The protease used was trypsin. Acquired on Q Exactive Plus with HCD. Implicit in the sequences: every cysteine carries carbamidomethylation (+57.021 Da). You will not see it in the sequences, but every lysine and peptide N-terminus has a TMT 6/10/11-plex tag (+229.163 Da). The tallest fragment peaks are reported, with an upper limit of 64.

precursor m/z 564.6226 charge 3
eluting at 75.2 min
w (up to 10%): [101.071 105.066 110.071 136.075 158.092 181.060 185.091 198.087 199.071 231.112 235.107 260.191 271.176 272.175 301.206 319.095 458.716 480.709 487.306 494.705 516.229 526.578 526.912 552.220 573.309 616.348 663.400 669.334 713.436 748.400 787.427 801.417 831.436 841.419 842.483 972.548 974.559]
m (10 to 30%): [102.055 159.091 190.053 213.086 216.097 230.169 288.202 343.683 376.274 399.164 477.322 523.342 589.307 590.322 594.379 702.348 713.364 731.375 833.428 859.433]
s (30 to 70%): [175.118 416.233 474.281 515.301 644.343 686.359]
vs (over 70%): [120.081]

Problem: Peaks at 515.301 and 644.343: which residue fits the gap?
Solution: The gap equals 129.042 and corresponds to glutamate (E), which has a residue mass of 129.043.

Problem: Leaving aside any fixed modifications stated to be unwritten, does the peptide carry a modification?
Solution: No, none to report.

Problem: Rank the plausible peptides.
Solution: ADVESQFPDWIR (prob. 0.99)

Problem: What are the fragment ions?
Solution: y1 (175.12); y2 (288.20); y3 (474.28); y4 (589.31); y5 (686.36); y5 2+ (343.68); y6 (833.43); b1 (301.21); b2 (416.23); b3 (515.30); b4 (644.34); b5 (731.38); b6 (859.43); y1-NH3 (158.09); y2-NH3 (271.18); y5-NH3 (669.33); b5-H2O (713.36); b6-H2O (841.42); a3 (487.31); a4 (616.35); a6 (831.44); int PD-CO (185.09); int SQ-H2O (198.09); int PD (213.09); int SQ (216.10); int PDW (399.16); Imm-Q (101.07); Imm-E (102.06); Imm-F (120.08); Imm-W (159.09); whole tag (230.17)

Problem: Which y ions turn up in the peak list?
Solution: y1, y2, y3, y4, y5 and y6.

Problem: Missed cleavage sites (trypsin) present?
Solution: Zero.

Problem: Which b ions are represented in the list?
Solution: b1, b2, b3, b4, b5 and b6.